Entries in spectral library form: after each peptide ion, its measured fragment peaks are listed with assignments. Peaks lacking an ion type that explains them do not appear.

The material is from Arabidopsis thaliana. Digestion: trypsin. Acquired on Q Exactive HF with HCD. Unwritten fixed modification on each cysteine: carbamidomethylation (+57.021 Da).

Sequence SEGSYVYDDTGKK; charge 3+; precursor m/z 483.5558
102.056 59 Imm-E
129.102 221 y(1)-H2O+
130.087 74 y(1)-NH3+
136.076 999 Imm-Y
147.113 148 y(1)+
186.124 127 int. GK
189.087 682 a(2)+
217.082 317 b(2)+
223.108 61 int. SY-CO
251.103 88 int. SY
274.104 67 b(3)+
290.114 334 int. GSY-H2O
308.123 193 int. GSY
332.229 68 y(3)+
407.193 64 int. GSYV
413.702 55 y(7)++
433.275 186 y(4)+
506.187 104 b(5)-H2O+
548.304 142 y(5)+
663.329 311 y(6)+
826.395 725 y(7)+
925.463 239 y(8)+
Certainty: almost certain